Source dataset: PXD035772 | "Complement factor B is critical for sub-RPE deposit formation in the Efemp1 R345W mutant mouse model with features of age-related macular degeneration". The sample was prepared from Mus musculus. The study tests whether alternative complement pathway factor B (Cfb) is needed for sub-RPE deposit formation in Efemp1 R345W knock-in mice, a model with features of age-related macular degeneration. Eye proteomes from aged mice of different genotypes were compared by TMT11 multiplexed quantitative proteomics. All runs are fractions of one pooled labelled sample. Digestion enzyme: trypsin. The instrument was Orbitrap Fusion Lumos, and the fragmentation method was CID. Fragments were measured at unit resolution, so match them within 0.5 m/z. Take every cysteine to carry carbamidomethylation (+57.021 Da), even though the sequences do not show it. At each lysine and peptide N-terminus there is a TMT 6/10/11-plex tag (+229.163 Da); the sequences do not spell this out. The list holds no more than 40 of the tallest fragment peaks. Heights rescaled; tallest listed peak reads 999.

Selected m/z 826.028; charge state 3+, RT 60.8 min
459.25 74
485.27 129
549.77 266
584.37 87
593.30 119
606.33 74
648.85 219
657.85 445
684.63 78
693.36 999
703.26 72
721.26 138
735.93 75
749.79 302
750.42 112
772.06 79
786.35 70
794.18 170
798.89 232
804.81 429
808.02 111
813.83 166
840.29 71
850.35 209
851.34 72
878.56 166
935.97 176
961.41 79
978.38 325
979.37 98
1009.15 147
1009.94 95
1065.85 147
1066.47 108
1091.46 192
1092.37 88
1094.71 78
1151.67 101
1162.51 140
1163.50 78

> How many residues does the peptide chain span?
19 amino acid residues.

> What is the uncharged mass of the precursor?
2475.062 Da, found by subtracting 1.00728 from the m/z and multiplying the difference by 3.

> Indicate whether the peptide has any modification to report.
Yes, it bears oxidation on M15.

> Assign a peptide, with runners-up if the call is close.
1. DDENHEESEALQEDM[Oxidation]LGNR (very high, 99%)

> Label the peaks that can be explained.
y4 (459.25); y5 (606.33); y6 (721.26); y7 (850.35); y8 (978.38); y9 (1091.46); y10 (1162.51); b5 (840.29); b6^2+ (485.27); b7^2+ (549.77); b8^2+ (593.30); b9^2+ (657.85); b10^2+ (693.36); b11^2+ (749.79); b12^2+ (813.83); b14^2+ (935.97); b16^2+ (1065.85); b17^2+ (1094.71); b18^2+ (1151.67); y8-17 (961.41); b9-18^2+ (648.85); b12-18^2+ (804.81); b13^2+ or y15-18^2+ (878.56); y17^2+ or b15^2+ (1009.15); y7 isotope (851.34); y8 isotope (979.37); y9 isotope (1092.37); y10 isotope (1163.50)

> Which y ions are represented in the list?
y4, y5, y6, y7, y8, y9 and y10.

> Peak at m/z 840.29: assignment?
What appears at m/z 840.29 is b5, namely the first 5 residues (DDENH), charge 1+.

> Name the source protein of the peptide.
Cell division cycle and apoptosis regulator protein 1 (Ccar1, Q8CH18), residues 981 to 999.

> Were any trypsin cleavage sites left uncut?
Zero.